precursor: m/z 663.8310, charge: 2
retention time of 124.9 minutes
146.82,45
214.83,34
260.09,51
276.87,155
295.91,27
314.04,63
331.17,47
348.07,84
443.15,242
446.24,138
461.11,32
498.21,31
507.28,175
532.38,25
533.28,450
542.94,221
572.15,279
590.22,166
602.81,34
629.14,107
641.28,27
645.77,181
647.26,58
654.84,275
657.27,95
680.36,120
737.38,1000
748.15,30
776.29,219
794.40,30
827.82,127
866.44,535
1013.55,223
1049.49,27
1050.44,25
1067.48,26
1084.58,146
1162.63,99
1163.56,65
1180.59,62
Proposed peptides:
- ELAFEGFSDALK (0.99)
Cleavages seen: 9 of 11
Peak annotations:
260.09,y2
314.04,b3
331.17,y3
443.15,b4-H2O
446.24,y4
461.11,b4
498.21,y9-H2O++
507.28,y9++
533.28,y5
542.94,y10++
572.15,b5-H2O
590.22,b5
629.14,b6-H2O
647.26,b6
654.84,parent-H2O++
680.36,y6
737.38,y7
776.29,b7-H2O
794.40,b7
866.44,y8
1013.55,y9
1049.49,b10-H2O
1084.58,y10
1162.63,b11-H2O

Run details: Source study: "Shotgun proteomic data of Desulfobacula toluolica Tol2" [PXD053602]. Taxon: Desulfobacula toluolica Tol2. enzyme=trypsin. Mass spectrometer: Bruker Daltonics amaZon series. The fragment scans are low resolution (about ±0.5 m/z).